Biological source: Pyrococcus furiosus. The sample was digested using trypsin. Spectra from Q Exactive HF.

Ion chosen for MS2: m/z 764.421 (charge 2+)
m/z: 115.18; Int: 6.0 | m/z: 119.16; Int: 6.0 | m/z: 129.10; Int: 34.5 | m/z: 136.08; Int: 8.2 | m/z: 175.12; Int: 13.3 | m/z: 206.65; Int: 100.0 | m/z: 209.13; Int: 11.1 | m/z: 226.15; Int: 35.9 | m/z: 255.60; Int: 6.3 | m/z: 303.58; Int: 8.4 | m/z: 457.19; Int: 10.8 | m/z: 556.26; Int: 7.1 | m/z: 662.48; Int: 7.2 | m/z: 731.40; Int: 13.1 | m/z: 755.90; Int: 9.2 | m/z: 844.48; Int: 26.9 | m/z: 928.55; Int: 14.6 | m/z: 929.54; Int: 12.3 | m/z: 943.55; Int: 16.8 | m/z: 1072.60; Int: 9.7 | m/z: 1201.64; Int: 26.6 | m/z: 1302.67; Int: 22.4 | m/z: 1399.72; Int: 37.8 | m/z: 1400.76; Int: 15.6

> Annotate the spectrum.
y1 +R: 175.12
y6: 731.40
y7 +L: 844.48
y8 +V: 943.55
y9 +E: 1072.60
y10 +E: 1201.64
b2 +KP: 226.15
b2-NH3: 209.13
precursor-NH3^2: 755.90
PTEE internal: 457.19
PTEEV internal: 556.26

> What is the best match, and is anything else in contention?
KPTEEVLTVENLR
P(correct): 99%
Alternative assignments: nothing close

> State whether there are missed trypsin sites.
No, none.

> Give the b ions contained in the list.
b2.